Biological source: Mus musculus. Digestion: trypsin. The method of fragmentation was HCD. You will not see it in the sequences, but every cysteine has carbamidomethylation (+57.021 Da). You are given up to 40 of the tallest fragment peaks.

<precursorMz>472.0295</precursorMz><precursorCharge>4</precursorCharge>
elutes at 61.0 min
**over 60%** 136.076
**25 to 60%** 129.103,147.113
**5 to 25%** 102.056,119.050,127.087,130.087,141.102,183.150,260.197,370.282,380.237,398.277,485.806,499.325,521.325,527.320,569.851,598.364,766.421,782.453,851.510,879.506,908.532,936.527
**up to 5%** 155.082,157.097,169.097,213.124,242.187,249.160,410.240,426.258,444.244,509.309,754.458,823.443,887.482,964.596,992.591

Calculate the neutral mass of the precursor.
Neutral mass = 4 × (m/z − 1.00728) = 1884.089 Da.

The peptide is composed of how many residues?
A total of 18 residues.

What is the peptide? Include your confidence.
{"KLGVEYGPAAIREAGLLK": "99%"}

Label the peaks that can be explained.
Imm-E: 102.056
int(GP-CO): 127.087
y_1-H2O: 129.103
y_1-NH3: 130.087
Imm-Y: 136.076
b_3-H2O++: 141.102
y_1: 147.113
int(GP): 155.082
int(GV): 157.097
int(PA): 169.097
b_2: 242.187
y_2: 260.197
a_4: 370.282
y_11+++: 380.237
b_4: 398.277
y_9++: 485.806
a_5: 499.325
b_5-H2O: 509.309
y_10++: 521.325
b_5: 527.320
y_11++: 569.851
y_12++: 598.364

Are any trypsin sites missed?
n = 2; after K1 and R12.

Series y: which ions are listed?
y1, y2, y9, y10, y11 and y12.